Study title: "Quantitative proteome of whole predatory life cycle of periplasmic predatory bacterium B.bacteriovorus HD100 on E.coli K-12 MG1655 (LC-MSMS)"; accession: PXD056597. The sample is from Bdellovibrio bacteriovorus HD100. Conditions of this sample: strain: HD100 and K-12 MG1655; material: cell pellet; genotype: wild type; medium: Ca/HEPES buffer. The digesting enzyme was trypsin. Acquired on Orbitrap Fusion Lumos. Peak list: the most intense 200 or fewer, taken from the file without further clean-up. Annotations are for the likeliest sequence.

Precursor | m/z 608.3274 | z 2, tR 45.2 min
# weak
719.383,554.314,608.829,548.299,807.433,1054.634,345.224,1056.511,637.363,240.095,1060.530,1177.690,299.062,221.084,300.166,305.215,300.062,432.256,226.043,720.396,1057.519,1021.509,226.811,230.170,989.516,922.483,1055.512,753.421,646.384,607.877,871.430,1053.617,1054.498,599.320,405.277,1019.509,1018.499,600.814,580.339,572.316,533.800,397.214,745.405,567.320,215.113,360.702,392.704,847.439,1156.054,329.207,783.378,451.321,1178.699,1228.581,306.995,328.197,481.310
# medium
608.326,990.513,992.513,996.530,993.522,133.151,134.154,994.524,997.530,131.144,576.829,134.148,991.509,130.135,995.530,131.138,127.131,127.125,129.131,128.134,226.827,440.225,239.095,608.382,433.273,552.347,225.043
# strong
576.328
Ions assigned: y(3) +IGR at 345.224 | y(4) +S at 432.256 | y(7) +FGM[Oxidation] at 783.378 | b(1) +[TMTpro]-Q at 433.273 | b(2) +F at 580.339 | b(3) +G at 637.363 | b(5) +M[Oxidation]S at 871.430 | y(2)-NH3 at 215.113 | y(3)-NH3 at 328.197 | y(6)-CH4SO at 572.316 | y(7)-CH4SO at 719.383 | b(4)-CH4SO at 720.396 | b(5)-CH4SO at 807.433 | a(1) at 405.277 | a(2) at 552.347 | precursor-CH4SO^2 at 576.328 | precursor-H2O^2 at 599.320 | precursor^2 at 608.326 | whole tag at 305.215 | reporter at 127.125 | reporter at 127.131 | reporter at 128.134 | reporter at 129.131 | reporter at 130.135 | reporter at 131.138 | reporter at 131.144 | reporter at 133.151 | reporter at 134.148 | reporter at 134.154 | precursor-CH4SO^2 iso1 at 576.829 | precursor^2 iso1 at 608.829
Assignment: [TMTpro]-QFGM[Oxidation]SIGR
Match confidence: 90%
Mods: a TMTpro tag on the N-terminus and oxidation on M4 | Formula: C46[13C]7H87N13[15N]2O15S | Theoretical neutral mass: 1214.6402 Da | Error: +0.0 ppm | Taxon: Bdellovibrio bacteriovorus | Observed mass: 1214.640 Da | Order not shown by the fragments: I6-R8